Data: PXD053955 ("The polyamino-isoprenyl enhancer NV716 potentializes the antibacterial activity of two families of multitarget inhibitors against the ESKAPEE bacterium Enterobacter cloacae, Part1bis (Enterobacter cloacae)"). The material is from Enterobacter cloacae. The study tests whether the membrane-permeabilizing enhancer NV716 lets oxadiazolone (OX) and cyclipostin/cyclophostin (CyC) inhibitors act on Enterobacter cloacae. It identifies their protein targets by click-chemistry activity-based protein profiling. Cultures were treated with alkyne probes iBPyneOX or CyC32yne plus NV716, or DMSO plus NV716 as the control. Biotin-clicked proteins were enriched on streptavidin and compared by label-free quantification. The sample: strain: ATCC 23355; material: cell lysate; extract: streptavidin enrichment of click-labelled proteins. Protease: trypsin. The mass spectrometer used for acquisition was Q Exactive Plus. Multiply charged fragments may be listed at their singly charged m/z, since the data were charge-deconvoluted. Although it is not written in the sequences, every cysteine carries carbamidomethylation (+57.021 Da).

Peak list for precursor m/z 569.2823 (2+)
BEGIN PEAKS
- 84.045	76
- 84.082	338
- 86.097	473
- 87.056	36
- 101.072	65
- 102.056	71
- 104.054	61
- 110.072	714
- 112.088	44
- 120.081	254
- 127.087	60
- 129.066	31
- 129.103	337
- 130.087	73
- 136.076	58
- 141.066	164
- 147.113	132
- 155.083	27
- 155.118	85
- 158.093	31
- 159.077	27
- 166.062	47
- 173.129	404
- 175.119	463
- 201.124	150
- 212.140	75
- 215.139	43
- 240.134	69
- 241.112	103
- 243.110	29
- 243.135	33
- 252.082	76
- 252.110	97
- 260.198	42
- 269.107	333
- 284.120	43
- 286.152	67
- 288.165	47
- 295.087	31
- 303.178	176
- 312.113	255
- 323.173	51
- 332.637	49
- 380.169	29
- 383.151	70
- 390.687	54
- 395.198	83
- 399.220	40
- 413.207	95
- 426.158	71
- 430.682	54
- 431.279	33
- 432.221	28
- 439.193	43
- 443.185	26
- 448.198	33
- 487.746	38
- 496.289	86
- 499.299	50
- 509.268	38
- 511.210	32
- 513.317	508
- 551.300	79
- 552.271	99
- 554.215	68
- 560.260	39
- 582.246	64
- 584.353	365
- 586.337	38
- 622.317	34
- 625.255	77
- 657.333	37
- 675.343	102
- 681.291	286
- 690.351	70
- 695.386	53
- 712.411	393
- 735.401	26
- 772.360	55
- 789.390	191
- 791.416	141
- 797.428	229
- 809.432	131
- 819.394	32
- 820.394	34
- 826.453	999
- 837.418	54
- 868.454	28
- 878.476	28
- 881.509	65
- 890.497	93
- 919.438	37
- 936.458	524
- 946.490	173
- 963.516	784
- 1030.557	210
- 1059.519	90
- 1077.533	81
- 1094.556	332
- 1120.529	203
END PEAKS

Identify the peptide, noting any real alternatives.
(carb)-MHNQAPIQR, probability 90%

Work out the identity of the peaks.
826.453 y7; 963.516 y8; 110.072 imm. H; 513.317 y4; 86.097 imm. L/I; 175.119 y1; 712.411 y6; 584.353 y5; 312.113 b2; 303.178 y2; 946.490 y8-NH3; 809.432 y7-NH3; 252.110 int. HN; 496.289 y4-NH3; 625.255 b5; 84.045 imm. Q-NH3; 426.158 b3; 554.215 b4; 286.152 y2-NH3; 101.072 imm. Q; 104.054 imm. M; 695.386 y6-NH3; 112.088 imm. R-NH3; 284.120 a2; 87.056 imm. N; 158.093 y1-NH3; 380.169 int. HNQ; 243.110 int. NQ

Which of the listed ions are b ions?
b2, b3, b4 and b5.

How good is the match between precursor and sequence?
Compared with the calculated m/z (569.2827), the error amounts to -0.8 ppm.

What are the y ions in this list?
y1, y2, y4, y5, y6, y7 and y8.